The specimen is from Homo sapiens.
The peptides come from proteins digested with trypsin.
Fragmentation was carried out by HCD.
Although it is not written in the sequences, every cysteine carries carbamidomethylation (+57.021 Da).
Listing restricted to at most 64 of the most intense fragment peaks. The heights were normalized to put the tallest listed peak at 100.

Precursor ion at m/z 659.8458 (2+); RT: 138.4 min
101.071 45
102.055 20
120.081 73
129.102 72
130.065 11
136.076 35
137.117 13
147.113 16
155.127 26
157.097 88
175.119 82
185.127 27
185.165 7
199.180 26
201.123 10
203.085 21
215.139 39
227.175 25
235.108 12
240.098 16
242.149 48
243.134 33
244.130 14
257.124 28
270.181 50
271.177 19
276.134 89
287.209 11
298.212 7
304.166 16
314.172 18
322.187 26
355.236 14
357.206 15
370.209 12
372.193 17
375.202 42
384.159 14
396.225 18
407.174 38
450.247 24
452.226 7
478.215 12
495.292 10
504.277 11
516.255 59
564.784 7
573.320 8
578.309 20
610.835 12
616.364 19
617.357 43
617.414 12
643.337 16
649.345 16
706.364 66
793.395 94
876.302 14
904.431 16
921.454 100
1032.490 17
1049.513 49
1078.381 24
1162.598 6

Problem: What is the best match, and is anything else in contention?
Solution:
* [Carbamyl]-LLQQSGAQQFR: 99%

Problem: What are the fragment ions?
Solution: imm Q 101.071, imm F 120.081, a1+ 129.102, b1+ 157.097, y1+ 175.119, internal LQ 242.149, internal QQ 257.124, b2+ 270.181, internal QF 276.134, y2+ 322.187, internal LQQ 370.209, y3+ 450.247, y8-H2O++ 452.226, y9-H2O++ 516.255, y4+ 578.309, y5+ 649.345, y6+ 706.364, y7+ 793.395, y8-NH3+ 904.431, y8+ 921.454, y9-NH3+ 1032.490, y9+ 1049.513, y10+ 1162.598

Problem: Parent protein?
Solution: UAP56-interacting factor (FYTTD1, Q96QD9), residues 57 to 67.

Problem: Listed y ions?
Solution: y1, y2, y3, y4, y5, y6, y7, y8, y9 and y10.